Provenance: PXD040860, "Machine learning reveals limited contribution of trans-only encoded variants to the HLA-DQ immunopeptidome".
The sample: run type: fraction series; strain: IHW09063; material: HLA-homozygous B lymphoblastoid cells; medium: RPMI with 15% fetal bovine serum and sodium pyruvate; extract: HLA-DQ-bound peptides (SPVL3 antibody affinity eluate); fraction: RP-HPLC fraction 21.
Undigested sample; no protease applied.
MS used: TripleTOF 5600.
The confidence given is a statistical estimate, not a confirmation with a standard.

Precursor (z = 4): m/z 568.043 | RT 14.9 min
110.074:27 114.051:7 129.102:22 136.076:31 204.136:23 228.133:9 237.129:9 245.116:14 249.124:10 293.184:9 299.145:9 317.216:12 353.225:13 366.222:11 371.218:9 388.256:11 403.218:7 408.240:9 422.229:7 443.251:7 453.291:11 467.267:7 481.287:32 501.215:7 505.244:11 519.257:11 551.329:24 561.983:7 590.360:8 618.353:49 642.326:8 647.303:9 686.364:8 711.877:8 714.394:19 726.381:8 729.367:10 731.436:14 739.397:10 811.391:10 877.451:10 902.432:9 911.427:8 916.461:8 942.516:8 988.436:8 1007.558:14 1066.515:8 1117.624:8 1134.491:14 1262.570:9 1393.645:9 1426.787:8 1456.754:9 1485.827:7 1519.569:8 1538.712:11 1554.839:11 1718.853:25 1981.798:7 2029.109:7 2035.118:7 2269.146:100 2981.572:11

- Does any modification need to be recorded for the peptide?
  No, none.

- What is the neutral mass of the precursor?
  2268.143 Da. Working: subtract the proton mass 1.00728 from the m/z, then multiply by 4.

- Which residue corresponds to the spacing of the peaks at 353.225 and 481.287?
  Gap: 128.062 | Match: glutamine (Q) | Residue mass: 128.059

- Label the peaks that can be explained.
  204.136 y2 +GK, 317.216 y3 +I, 388.256 y4 +A, 551.329 y5 +Y, 714.394 y6 +Y, 916.461 y8 +SD, 1134.491 y10 +DC, 1262.570 y11 +K, 1538.712 y13 +IY, 353.225 b3 +RPV, 481.287 b4 +Q, 618.353 b5 +H, 731.436 b6 +L, 366.222 b6²⁺, 1007.558 b8 +IY, 519.257 b13³⁺, 1718.853 b14 +Y, 129.102 y1-H2O, 371.218 y4-NH3, 811.391 y7-H2O, 501.215 y9-H2O²⁺, 237.129 b2-NH3, 1117.624 b9-H2O, 711.877 b12-H2O²⁺, 453.291 a4, 590.360 a5, 2269.146 prec, 228.133 internal VQ, 110.074 immonium H, 136.076 immonium Y

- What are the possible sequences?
  #1 RPVQHLIYKDCSDYYAIGK (very strong, 99%)

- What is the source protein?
  Fibroleukin (FGL2, Q14314), residues 203 to 221.